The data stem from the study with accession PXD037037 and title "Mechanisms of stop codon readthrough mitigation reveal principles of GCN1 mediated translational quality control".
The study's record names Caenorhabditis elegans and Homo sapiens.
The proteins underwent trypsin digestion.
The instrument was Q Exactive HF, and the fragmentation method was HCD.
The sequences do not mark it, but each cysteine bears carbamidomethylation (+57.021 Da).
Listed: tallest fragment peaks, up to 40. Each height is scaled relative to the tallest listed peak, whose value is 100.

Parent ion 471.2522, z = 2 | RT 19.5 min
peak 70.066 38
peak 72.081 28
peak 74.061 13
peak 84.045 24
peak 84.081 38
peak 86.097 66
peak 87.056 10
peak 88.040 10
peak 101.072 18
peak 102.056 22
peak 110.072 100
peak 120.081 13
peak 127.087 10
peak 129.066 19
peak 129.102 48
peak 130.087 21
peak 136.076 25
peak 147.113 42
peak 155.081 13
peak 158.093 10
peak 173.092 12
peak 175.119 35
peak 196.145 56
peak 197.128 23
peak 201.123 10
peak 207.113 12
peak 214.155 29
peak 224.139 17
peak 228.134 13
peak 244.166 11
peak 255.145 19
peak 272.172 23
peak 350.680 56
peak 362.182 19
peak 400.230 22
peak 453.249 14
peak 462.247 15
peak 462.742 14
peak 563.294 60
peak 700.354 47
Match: QIHYQPR, 99%
Formula: C42H64N14O11
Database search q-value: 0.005
Protein: Vitellogenin-6 (vit-6, P18948)
Location: 1313-1319
Termini: one end was not made by the enzyme
Stretches of unproven order: Q1-I2
Identified fragments: imm H 110.072, imm L/I 86.097, y4 563.294, y5++ 350.680, y5 700.354, imm P 70.066, y1 175.119, a2 214.155, imm Y 136.076, imm Q-NH3 84.045, y2 272.172, y3 400.230, b3-NH3 362.182, y2-NH3 255.145, a1 101.072, b2-H2O 224.139, precursor-H2O++ 462.247, precursor-NH3++ 462.742, y1-NH3 158.093